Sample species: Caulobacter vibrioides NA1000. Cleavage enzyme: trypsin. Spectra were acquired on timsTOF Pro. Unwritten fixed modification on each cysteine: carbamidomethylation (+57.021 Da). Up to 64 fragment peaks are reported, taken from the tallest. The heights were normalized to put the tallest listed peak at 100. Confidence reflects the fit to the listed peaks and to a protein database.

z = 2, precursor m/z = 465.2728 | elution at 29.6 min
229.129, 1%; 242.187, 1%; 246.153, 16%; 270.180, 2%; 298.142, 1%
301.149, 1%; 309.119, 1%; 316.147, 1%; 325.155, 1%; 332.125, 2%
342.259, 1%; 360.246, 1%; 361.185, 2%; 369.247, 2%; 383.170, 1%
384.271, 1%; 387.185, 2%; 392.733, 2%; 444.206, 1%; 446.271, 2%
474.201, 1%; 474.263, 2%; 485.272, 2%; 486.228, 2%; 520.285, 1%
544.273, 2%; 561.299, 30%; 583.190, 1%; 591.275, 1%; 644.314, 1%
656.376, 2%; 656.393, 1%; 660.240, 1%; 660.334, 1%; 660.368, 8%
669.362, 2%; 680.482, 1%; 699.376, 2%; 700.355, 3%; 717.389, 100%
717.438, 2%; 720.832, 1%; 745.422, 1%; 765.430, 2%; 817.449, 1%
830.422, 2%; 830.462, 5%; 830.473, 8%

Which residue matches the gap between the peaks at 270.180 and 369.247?
They sit 99.067 apart, and that matches valine (V) (residue mass 99.068).

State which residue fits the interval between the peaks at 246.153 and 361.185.
A gap of 115.032 fits aspartate (D), residue mass 115.027.

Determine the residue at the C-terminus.
Arginine, i.e. R.

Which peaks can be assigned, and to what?
- y2, 246.153
- y3, 361.185
- y4, 474.263
- y5, 561.299
- y6, 660.368
- y7, 717.389
- y8, 830.473
- b3, 270.180
- b4, 369.247
- y2-NH3, 229.129
- y5-NH3, 544.273
- y7-H2O, 699.376
- y7-NH3, 700.355
- a3, 242.187
- internal SIDA, 387.185

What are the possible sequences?
VIGVSIDAR, 0.99

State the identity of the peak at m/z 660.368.
The peak at m/z 660.368 is assigned to y6, which represents the last 6 residues (VSIDAR), charge 1+.

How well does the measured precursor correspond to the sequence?
The calculated m/z comes out at 465.2744, for an error of -3.4 ppm.

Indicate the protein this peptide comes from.
TonB-dependent receptor (CCNA_02048, A0A0H3C9P0), residues 717 to 725.